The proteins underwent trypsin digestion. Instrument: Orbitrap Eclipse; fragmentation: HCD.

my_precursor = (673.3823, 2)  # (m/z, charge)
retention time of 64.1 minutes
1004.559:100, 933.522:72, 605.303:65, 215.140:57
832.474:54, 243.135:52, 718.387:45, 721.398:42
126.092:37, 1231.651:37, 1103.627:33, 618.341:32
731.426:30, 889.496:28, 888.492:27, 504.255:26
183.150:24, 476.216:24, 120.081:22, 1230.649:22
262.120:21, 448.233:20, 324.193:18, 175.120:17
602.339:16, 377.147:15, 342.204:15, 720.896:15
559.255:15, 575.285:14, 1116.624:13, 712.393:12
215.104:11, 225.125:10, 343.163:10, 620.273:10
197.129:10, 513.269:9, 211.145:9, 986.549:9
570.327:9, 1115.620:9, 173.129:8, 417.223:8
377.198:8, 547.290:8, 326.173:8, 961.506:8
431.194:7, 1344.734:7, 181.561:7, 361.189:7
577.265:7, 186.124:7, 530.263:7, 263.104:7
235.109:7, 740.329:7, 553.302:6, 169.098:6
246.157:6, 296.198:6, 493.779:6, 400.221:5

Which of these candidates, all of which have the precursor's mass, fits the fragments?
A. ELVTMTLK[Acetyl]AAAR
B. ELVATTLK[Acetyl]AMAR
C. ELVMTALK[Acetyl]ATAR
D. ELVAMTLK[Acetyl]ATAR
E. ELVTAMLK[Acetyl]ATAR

B

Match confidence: 0.99
Ion assignments: 1004.559 -> y(9) | 933.522 -> y(8) | 215.140 -> a(2) | 832.474 -> y(7) | 243.135 -> b(2) | 126.092 -> imm K(ac)-NH3 | 1103.627 -> y(10) | 618.341 -> y(5) | 731.426 -> y(6) | 448.233 -> y(4) | 324.193 -> b(3)-H2O | 175.120 -> y(1) | 342.204 -> b(3) | 225.125 -> b(2)-H2O | 986.549 -> y(9)-H2O | 377.198 -> y(3) | 246.157 -> y(2) | 493.779 -> y(9)-H2O++